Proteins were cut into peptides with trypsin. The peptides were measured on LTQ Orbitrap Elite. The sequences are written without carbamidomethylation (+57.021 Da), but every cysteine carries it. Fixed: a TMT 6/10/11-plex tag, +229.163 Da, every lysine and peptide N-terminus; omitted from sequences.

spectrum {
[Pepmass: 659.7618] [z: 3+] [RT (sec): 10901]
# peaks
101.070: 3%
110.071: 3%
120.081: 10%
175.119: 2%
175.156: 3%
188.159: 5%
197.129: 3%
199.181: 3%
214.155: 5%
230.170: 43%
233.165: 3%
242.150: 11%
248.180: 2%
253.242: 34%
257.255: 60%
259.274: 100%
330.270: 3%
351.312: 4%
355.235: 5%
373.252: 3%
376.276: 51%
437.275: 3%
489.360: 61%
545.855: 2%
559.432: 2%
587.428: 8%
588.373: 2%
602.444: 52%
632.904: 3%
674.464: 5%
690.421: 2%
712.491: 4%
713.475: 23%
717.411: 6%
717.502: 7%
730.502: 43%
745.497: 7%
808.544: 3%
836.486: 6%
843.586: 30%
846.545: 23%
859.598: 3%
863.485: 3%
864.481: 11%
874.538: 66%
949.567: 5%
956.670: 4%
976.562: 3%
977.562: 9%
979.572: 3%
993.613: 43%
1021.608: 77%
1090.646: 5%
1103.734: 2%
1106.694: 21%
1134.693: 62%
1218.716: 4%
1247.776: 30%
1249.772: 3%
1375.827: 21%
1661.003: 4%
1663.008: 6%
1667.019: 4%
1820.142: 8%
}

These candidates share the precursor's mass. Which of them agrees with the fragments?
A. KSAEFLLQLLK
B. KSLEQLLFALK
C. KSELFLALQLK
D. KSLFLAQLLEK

Candidate A: KSAEFLLQLLK.

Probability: 99%
Labelled peaks: [(101.070, "imm. Q"), (120.081, "imm. F"), (214.155, "internal LQ-CO"), (230.170, "cleaved tag"), (242.150, "internal LQ"), (355.235, "internal LLQ"), (373.252, "b3^2+"), (376.276, "y1"), (489.360, "y2"), (559.432, "a1"), (587.428, "b1"), (602.444, "y3"), (674.464, "b2"), (712.491, "y4-H2O"), (713.475, "y4-NH3"), (717.502, "a3"), (730.502, "y4"), (745.497, "b3"), (843.586, "y5"), (846.545, "a4"), (874.538, "b4"), (956.670, "y6"), (993.613, "a5"), (1021.608, "b5"), (1103.734, "y7"), (1106.694, "a6"), (1134.693, "b6"), (1247.776, "b7"), (1375.827, "b8")]